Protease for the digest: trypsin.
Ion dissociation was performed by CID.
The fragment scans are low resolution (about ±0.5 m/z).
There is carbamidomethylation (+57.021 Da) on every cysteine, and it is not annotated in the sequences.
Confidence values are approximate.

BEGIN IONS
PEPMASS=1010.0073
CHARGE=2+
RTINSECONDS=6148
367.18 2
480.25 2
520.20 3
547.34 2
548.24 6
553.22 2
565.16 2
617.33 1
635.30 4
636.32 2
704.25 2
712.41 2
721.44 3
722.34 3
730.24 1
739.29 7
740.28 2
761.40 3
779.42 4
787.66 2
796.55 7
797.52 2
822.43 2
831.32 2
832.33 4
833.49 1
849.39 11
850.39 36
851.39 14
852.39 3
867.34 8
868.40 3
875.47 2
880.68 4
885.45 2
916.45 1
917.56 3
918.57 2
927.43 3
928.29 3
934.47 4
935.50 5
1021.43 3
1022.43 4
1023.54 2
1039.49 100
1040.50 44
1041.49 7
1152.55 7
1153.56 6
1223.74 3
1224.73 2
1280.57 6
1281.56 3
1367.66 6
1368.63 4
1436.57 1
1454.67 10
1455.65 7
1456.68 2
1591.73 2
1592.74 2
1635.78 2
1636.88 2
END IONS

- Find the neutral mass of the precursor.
  Evaluating 2 × (m/z − 1.00728) gives 2018.000 Da.

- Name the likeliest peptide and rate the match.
  QIWHSSGAIPGGSNFIGYK
Certainty: 0.99

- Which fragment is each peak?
  367.18: y3 | 480.25: y4 | 885.45: y8 | 1039.49: y10 | 520.20: y10^2+ | 1152.55: y11 | 1280.57: y13 | 1367.66: y14 | 1454.67: y15 | 1591.73: y16 | 739.29: b6 | 1021.43: y10-18 | 1022.43: y10-17 | 548.24: b4-17 | 635.30: b5-17 | 721.44: b6-18 | 779.42: b7-17 | 849.39: b8-18 | 850.39: b8-17 | 1635.78: b16-17 | 636.32: b5-17 M+1 | 740.28: b6 M+1 | 851.39: b8-17 M+1 | 1023.54: y10-17 M+1 | 1040.50: y10 M+1 | 1153.56: y11 M+1 | 1281.56: y13 M+1 | 1368.63: y14 M+1 | 1455.65: y15 M+1 | 1592.74: y16 M+1 | 1636.88: b16-17 M+1

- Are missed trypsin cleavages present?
  Zero missed sites.

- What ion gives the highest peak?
  m/z: 1039.49 | Ion: y10 | Description: the last 10 residues (PGGSNFIGYK), charge 1+